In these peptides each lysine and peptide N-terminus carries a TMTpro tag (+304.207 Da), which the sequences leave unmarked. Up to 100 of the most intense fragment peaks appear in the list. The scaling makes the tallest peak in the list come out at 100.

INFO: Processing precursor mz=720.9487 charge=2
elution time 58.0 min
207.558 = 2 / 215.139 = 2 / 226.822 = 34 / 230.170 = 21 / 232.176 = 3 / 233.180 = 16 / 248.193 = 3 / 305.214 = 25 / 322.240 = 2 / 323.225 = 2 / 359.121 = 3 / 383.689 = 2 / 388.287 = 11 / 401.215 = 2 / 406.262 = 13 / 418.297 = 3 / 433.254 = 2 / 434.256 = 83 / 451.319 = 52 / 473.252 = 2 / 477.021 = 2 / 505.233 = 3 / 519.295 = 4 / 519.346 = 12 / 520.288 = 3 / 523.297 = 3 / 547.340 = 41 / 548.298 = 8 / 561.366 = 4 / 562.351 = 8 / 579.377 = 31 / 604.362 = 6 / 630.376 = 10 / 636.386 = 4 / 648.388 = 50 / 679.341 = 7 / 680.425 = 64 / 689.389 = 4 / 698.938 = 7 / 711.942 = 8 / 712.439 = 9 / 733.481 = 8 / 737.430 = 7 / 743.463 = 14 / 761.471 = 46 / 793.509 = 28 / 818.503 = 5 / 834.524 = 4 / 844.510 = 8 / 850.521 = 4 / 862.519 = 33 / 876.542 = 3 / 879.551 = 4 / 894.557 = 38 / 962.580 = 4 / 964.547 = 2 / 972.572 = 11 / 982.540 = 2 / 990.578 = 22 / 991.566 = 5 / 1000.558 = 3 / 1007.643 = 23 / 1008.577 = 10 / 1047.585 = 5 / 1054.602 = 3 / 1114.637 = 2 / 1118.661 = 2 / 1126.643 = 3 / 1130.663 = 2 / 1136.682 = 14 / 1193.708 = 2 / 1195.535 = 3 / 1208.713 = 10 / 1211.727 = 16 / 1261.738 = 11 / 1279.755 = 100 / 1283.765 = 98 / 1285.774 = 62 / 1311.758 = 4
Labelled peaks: y1+ 451.32 | y2+ 579.38 | y3+ 680.43 | y4+ 793.51 | y5+ 894.56 | y6+ 1007.64 | b1+ 434.26 | b2+ 547.34 | b3+ 648.39 | b4+ 761.47 | b5+ 862.52 | b6+ 990.58 | y2-H2O+ 561.37 | y2-NH3+ 562.35 | y5-H2O+ 876.54 | b3-H2O+ 630.38 | b4-H2O+ 743.46 | b5-H2O+ 844.51 | b6-H2O+ 972.57 | a1+ 406.26 | a2+ 519.35 | a4+ 733.48 | a5+ 834.52 | a6+ 962.58 | precursor-H2O++ 711.94 | precursor-NH3++ 712.44 | int. IT 215.14 | tag ion 305.21
Matches: {"EITLTQK": "99%"}
Modifications: only the fixed ones | Theoretical neutral mass: 1439.8845 Da | Error: -1.1 ppm | Backbone bonds with an ion: 6 of 6 | Source protein: Outer membrane efflux protein (tolC, Q6MP65) | Species: Bdellovibrio bacteriovorus | Precursor neutral mass: 1439.883 Da | Order not fixed by the main ion series: none

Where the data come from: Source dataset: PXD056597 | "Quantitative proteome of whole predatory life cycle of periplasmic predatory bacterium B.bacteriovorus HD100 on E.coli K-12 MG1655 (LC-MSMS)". The sample is from Bdellovibrio bacteriovorus HD100. Recorded for this sample: strain: HD100 and K-12 MG1655; material: cell pellet; genotype: wild type; medium: Ca/HEPES buffer. Enzymatic digestion was performed using trypsin. Note that the instrument was Orbitrap Fusion Lumos.